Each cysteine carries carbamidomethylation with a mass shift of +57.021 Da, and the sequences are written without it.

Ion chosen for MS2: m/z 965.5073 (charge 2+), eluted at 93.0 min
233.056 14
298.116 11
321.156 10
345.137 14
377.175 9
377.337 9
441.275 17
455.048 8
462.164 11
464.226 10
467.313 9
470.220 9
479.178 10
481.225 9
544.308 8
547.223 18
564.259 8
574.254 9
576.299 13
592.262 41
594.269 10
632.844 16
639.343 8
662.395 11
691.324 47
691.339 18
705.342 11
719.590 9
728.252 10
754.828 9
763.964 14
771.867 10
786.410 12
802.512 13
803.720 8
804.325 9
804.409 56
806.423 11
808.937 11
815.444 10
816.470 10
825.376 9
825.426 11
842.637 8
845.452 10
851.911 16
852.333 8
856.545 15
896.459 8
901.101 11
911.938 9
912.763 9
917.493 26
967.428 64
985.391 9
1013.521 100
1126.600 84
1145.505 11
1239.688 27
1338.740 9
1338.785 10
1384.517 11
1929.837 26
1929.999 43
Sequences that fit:
  VHQDTYIRIVLENSSR - fairly confident, 90%
Precursor mass error: -3.5 ppm; Bonds covered: 4 of 15; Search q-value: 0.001; Species: Bos taurus; Observed mass: 1929.000 Da; Order taken from the database: V1-R8, E12-R16
Annotation:
ion	m/z
b_8	1013.521
b_9	1126.600
y_7	804.409
precursor	1929.999
y_5	592.262
y_8	917.493
int. QDT	345.137
y_7-H2O	786.410
y_6	705.342
b_11	1338.740
y_5-H2O	574.254

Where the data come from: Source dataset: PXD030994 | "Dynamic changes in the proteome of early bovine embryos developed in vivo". The sample analysed here came from Bos taurus. The digesting enzyme was trypsin. Instrument: timsTOF Pro.